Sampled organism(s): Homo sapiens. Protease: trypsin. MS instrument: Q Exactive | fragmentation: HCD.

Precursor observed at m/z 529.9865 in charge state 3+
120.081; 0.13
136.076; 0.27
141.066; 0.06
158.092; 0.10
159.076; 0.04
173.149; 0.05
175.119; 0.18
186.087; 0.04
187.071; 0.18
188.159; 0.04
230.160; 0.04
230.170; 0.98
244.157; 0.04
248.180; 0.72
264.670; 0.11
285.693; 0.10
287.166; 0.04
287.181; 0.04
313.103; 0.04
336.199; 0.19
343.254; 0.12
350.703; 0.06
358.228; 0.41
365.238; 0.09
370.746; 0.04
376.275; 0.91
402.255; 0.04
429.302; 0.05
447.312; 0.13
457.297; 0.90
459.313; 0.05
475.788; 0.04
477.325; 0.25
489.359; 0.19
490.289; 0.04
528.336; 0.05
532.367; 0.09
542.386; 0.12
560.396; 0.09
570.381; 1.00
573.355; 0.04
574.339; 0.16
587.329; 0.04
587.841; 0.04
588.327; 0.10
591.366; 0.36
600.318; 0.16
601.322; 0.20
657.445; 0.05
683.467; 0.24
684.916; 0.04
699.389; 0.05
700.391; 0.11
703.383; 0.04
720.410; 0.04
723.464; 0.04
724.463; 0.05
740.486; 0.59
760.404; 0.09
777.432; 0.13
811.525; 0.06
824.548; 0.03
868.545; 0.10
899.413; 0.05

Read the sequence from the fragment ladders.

A precursor at m/z 529.9865 with charge 3+ means a neutral mass of 1586.938 Da.

y fragments, read from the C-terminus, starting with one water and one proton (19.018):
y1 376.275: +357.257 = K(+229.16)
y2 477.325: +101.050 = T
y3 591.366: +114.041 = N
y4 720.410: +129.044 = E
y5 777.432: +57.022 = G
Delta (MH+ - last y): 810.51 = a gap (residues unknown)

b series | from N-terminus | start H+ (1.007):
b1 358.228: +357.221 = Q with the terminal +229.16
b2 457.297: +99.069 = V
b3 570.381: +113.084 = L/I
b4 683.467: +113.086 = L/I
b5 740.486: +57.019 = G
b6 811.525: +71.039 = A
b7 868.545: +57.020 = G

(tmt)-QVLLGAGENTK(tmt), calculated mass 1586.940 Da, is the peptide that was matched. Note that the steps do not separate L from I.

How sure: very strong, 99%
Peak assignments: 376.275 y(1), 477.325 y(2), 591.366 y(3), 720.410 y(4), 777.432 y(5), 358.228 b(1), 457.297 b(2), 570.381 b(3), 683.467 b(4), 740.486 b(5), 811.525 b(6), 868.545 b(7), 459.313 y(2)-H2O, 230.160 y(2)-H2O 2+, 573.355 y(3)-H2O, 574.339 y(3)-NH3, 287.181 y(3)-H2O 2+, 703.383 y(4)-NH3, 760.404 y(5)-NH3, 723.464 b(5)-NH3, 429.302 a(2), 542.386 a(3), 159.076 int(GE-CO), 186.087 int(GAG), 187.071 int(GE), 230.170 cleaved tag